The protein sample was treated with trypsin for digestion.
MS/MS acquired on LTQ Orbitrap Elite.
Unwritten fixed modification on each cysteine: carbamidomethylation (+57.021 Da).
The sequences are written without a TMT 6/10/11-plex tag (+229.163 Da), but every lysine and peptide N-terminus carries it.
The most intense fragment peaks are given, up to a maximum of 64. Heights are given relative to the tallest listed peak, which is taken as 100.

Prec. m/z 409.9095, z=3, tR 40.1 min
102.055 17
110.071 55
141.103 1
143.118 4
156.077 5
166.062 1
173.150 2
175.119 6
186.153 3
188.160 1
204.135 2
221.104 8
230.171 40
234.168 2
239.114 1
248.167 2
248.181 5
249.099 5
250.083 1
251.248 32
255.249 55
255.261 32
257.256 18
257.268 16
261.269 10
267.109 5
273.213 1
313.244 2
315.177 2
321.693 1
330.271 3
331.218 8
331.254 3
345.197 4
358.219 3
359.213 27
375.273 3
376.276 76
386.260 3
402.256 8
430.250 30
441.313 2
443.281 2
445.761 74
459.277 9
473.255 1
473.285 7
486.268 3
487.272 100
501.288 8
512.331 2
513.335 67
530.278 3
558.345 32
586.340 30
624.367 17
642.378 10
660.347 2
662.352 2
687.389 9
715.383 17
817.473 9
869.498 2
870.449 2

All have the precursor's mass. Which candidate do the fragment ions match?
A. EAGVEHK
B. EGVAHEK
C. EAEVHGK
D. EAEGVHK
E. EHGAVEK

Select A (EAGVEHK).

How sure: firm
What each peak is: imm E (102.055), imm H (110.071), whole tag (230.171), int EH-CO (239.114), int EH-H2O (249.099), int EH (267.109), y3²⁺ (321.693), a1 (331.218), b1 (359.213), y1 (376.276), a2 (402.256), b2 (430.250), a3 (459.277), b3 (487.272), y2 (513.335), a4 (558.345), b4 (586.340), y3-H2O (624.367), y3 (642.378), a5 (687.389), b5 (715.383), y6 (869.498)